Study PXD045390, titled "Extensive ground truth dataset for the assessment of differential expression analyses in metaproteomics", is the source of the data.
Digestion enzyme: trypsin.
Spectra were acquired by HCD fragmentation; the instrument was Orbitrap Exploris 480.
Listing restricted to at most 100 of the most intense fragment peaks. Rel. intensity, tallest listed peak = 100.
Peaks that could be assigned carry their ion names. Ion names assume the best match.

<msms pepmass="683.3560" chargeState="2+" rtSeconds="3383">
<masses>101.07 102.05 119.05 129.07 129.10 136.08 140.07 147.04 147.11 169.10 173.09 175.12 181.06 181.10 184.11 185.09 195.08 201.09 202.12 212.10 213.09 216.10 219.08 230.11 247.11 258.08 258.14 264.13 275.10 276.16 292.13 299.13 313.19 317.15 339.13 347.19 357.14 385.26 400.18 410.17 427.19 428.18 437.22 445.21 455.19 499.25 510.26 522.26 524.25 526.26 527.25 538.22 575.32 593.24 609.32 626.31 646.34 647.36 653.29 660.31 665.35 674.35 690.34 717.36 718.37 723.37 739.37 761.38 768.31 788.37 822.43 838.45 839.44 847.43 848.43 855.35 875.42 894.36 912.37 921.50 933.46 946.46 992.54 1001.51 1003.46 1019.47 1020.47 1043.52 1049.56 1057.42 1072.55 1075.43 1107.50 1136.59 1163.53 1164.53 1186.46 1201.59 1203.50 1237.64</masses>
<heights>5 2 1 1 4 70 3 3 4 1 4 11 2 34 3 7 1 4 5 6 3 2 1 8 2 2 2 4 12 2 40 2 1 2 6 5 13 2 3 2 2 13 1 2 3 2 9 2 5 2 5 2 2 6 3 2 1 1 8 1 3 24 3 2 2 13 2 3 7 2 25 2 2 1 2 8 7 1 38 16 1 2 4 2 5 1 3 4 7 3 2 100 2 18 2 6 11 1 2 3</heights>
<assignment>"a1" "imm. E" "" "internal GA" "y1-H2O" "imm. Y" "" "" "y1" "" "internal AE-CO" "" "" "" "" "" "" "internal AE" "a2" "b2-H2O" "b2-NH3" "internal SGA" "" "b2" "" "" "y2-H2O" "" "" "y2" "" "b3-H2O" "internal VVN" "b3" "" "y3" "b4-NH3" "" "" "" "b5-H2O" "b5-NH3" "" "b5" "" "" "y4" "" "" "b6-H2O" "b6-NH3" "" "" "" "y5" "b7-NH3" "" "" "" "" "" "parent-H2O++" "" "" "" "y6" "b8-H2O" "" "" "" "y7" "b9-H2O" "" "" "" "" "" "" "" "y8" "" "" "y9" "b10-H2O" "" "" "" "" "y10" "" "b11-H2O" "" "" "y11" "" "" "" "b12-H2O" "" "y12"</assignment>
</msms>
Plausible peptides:
1. QTSGAVVNVYAEK (prob. 0.99)
Monoisotopic mass: 1364.6936 Da
Mass error: +2.8 ppm
Explained intensity: 43%
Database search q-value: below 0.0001
Stretches of unproven order: none
Probable co-eluting peptide: NREIM[+15.9949]GATNPANADEGTIR [z=3] - y1 175.12, y5 575.32, b5 660.31, y6 690.34, y7 761.38, b7 788.37, y8 875.42, y9 946.46, b9 1003.46, y10 1043.52